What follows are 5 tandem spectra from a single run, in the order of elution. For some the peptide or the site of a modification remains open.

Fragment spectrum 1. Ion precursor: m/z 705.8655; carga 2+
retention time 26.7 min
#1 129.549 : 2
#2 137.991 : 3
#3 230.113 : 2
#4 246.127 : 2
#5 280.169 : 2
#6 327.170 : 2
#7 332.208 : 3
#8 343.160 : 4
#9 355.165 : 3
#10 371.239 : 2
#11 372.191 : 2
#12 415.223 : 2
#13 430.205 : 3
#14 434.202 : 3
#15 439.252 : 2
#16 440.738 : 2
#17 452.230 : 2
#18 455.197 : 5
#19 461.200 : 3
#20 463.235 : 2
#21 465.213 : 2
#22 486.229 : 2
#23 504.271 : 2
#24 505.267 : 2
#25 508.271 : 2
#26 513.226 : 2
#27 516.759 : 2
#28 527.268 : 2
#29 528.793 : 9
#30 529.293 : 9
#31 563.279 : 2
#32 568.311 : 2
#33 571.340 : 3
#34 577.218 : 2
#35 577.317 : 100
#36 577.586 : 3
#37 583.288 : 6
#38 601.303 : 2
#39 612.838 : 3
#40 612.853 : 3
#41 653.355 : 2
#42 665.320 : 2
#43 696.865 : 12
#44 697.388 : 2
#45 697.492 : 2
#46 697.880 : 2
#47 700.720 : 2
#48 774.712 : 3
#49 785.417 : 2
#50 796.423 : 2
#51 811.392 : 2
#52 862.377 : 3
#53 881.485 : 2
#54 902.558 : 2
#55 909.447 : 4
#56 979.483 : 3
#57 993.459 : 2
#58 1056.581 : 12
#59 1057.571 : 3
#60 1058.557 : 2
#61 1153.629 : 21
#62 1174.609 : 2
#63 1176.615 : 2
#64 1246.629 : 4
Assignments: 571.340 y5 | 1056.581 y9 | 528.793 y9++ | 1153.629 y10 | 577.317 y10++ | 612.838 y11++ | 355.165 b3 | 583.288 b10++ | 568.311 y10-H2O++ | 434.202 b4-H2O | 1246.629 b11-H2O | 230.113 a2 | 327.170 a3 | 696.865 prec-H2O++ | 455.197 int(PPME) | 529.293 y9++ M+1
First choice: (+57.02)-EAPPMEKPEVVK
Confidence: speculative

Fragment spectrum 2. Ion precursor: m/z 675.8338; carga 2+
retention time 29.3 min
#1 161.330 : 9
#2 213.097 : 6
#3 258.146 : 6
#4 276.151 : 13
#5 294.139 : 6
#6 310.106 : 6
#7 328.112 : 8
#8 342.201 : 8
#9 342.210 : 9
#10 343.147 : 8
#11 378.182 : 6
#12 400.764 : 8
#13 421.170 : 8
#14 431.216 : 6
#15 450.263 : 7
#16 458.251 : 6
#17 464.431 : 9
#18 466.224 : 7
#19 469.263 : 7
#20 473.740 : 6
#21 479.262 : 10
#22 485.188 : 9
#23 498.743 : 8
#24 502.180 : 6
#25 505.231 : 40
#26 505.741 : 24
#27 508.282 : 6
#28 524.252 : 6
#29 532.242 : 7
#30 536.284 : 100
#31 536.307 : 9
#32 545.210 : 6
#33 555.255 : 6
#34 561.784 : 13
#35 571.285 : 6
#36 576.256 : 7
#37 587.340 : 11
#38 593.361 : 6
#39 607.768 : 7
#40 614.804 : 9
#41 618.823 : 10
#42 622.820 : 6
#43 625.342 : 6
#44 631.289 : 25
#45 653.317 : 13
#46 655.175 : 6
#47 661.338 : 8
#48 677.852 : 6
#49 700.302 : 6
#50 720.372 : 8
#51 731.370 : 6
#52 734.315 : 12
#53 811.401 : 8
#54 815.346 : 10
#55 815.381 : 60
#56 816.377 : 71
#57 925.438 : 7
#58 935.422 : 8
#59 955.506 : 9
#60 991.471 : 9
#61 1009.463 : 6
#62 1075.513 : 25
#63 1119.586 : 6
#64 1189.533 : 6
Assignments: 276.151 y2 | 631.289 y5 | 815.381 y7 | 1009.463 y8 | 505.231 y8++ | 561.784 y9++ | 342.201 b3 | 536.284 b4 | 720.372 b6 | 473.740 b8++ | 1075.513 b9 | 258.146 y2-H2O | 700.302 y6-H2O | 485.188 int(PEEE)
First choice: DLLH(+57.02)PSPEEEK
Confidence: fair

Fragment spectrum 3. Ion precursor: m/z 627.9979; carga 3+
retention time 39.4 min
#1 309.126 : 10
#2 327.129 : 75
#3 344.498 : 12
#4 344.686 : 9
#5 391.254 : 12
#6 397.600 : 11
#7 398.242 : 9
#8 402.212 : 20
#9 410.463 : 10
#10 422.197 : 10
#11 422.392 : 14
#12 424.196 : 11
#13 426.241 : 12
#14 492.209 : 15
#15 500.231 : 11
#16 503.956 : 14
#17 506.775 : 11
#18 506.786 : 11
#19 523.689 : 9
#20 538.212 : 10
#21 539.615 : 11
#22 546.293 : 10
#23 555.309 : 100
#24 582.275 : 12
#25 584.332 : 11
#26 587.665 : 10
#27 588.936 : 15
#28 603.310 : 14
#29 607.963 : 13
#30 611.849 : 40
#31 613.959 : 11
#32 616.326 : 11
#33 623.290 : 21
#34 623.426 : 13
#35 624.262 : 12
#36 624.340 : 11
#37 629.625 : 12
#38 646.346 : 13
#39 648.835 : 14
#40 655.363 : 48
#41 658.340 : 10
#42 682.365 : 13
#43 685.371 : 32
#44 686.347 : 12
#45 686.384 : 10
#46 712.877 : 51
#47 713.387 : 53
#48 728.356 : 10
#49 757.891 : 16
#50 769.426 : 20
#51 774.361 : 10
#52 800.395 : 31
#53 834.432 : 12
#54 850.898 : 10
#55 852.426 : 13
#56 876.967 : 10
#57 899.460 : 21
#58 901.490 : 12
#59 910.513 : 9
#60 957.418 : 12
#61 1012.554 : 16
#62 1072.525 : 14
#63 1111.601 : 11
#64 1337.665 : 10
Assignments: 584.332 y4 | 685.371 y5 | 800.395 y6 | 899.460 y7 | 1012.554 y8 | 506.775 y8++ | 555.309 y9++ | 611.849 y10++ | 655.363 y11++ | 712.877 y12++ | 769.426 y13++ | 876.967 y15++ | 546.293 y9-H2O++ | 327.129 b3-H2O | 852.426 b8-H2O
First choice: ETNLDSLPLVDTH(+57.02)SKR
Confidence: fair

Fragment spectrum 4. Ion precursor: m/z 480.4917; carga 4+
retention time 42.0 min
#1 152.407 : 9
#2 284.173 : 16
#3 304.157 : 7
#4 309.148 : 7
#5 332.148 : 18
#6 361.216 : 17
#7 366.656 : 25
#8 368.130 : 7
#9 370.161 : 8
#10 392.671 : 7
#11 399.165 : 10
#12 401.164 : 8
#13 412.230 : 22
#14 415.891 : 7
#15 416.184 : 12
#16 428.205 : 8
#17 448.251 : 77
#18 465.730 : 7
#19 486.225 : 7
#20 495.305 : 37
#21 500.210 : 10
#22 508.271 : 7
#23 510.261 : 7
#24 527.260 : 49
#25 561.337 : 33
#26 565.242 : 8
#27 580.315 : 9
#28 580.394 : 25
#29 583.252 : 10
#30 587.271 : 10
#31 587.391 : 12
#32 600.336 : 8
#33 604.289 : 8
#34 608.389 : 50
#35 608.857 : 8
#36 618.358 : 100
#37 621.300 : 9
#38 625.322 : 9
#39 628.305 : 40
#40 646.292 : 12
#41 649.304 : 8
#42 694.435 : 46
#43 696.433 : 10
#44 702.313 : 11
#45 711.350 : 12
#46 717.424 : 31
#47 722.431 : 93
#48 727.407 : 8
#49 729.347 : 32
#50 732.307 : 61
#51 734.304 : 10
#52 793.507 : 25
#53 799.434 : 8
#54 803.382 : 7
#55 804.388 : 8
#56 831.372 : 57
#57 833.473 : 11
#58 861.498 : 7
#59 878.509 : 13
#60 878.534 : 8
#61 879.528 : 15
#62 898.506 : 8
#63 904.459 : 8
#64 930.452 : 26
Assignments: 284.173 y2 | 412.230 y4 | 527.260 y5 | 628.305 y6 | 729.347 y7 | 332.148 b2 | 309.148 b5++ | 732.307 b6 | 366.656 b6++ | 831.372 b7 | 416.184 b7++ | 930.452 b8 | 465.730 b8++ | 711.350 y7-H2O | 304.157 a2 | 803.382 a7
First choice: (+57.02)-HHLGDDVVLFTTDGAHK
Confidence: tentative
Also possible: HH(+57.02)LGDDVVLFTTDGAHK (speculative); H(+57.02)HLGDDVVLFTTDGAHK (speculative)
Too few site-determining ions to place the modification firmly.

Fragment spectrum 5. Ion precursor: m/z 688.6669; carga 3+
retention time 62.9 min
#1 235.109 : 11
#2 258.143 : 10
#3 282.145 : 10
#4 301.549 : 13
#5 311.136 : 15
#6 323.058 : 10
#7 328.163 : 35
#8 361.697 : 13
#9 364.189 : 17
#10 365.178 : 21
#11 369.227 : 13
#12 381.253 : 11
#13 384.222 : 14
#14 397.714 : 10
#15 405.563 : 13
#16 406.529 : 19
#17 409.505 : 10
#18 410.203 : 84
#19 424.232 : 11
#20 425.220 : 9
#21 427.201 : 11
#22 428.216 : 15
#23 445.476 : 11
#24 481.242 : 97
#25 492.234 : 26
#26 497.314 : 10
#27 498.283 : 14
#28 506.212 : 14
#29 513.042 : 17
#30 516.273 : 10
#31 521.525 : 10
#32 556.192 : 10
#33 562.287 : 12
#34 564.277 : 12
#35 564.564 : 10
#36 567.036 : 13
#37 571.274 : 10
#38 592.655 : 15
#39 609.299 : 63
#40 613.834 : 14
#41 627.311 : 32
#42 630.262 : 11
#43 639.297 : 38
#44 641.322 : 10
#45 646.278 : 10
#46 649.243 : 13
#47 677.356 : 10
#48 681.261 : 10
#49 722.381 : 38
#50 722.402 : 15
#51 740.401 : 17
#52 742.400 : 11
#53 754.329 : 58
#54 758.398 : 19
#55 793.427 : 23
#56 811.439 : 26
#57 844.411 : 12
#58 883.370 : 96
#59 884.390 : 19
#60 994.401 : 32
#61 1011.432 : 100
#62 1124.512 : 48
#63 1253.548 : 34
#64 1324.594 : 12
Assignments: 492.234 y4 | 639.297 y5 | 754.329 y6 | 883.370 y7 | 1011.432 y8 | 506.212 y8++ | 1124.512 y9 | 1253.548 y10 | 1324.594 y11 | 428.216 b3 | 627.311 b5 | 740.401 b6 | 811.439 b7 | 258.143 y2-H2O | 994.401 y8-NH3 | 282.145 b2-H2O | 410.203 b3-H2O | 481.242 b4-H2O | 609.299 b5-H2O | 722.381 b6-H2O | 793.427 b7-H2O | 328.163 int(QAQ) | 384.222 int(AQIA)
First choice: E(+57.02)LQAQIAELQEDFESEK
Confidence: speculative
Also possible: (+57.02)-ELQAQIAELQEDFESEK (speculative)
Too few site-determining ions to place the modification firmly.

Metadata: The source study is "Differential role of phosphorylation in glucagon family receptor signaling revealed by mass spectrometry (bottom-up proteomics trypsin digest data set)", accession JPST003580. Sample from Homo sapiens. Experimental condition: strain: FreeStyle 293-F; material: cells; treatment: vehicle (DMSO); time: 10 min. The proteins were cleaved with trypsin.